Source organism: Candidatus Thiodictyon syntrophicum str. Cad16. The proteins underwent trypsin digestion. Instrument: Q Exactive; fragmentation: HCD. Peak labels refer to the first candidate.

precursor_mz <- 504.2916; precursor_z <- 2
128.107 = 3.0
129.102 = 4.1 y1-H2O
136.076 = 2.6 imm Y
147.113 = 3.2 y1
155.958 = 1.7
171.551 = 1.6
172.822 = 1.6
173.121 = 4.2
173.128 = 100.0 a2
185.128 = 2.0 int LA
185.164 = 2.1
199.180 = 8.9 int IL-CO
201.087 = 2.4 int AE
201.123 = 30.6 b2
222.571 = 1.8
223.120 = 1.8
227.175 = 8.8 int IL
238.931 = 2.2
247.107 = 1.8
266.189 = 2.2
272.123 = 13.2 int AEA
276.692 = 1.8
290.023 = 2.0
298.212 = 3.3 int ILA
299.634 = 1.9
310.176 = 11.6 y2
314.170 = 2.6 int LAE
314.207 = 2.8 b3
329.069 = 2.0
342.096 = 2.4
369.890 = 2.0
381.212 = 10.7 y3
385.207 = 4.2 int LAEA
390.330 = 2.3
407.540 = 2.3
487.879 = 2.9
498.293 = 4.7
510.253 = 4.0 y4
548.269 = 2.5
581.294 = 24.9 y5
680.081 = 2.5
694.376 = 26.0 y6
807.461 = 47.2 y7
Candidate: TVILAEAYK (99%)
Elemental formula: C47H78N10O14 | Calculated monoisotopic mass: 1006.5699 Da | Error: -1.2 ppm | Explained intensity: 85% | Bonds covered: 7 of 8 | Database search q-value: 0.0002 | Organism: Candidatus Thiodictyon | Residues whose order the peaks leave open: T1-V2